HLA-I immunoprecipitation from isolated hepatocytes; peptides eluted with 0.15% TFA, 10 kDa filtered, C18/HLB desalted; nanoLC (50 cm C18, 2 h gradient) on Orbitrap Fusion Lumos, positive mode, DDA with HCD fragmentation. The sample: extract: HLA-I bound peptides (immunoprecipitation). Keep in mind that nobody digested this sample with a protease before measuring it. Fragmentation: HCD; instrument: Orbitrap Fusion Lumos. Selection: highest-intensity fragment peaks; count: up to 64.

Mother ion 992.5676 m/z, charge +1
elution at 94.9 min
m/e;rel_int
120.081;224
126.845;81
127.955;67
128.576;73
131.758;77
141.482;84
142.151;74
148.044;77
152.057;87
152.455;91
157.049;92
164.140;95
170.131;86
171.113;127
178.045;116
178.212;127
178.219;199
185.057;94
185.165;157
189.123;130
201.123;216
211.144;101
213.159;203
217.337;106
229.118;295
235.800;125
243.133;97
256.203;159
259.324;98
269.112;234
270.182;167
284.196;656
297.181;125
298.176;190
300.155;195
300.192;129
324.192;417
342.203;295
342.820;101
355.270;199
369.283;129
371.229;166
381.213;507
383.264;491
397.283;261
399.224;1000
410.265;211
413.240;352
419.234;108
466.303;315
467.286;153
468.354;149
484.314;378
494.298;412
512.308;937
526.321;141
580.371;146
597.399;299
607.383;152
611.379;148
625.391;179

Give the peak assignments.
a2: 201.123
b2: 229.118
y2: 269.112
int. VLG: 270.182
int. LGI: 284.196
int. LVS: 300.192
b3: 342.203
a4: 371.229
b4-H2O: 381.213
int. VLGI: 383.264
int. LGIL: 397.283
b4: 399.224
a5: 484.314
b5-H2O: 494.298
b5: 512.308
a6: 597.399
b6-H2O: 607.383
b6: 625.391

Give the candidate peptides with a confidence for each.
EVLGILVSY
Assignment confidence: near certain
Other candidates: none found

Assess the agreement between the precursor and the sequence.
That is an error of +1.3 ppm, since the calculated m/z is 992.5663.

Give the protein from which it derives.
Beta-arrestin-2 (ARRB2, P32121), residues 314 to 322.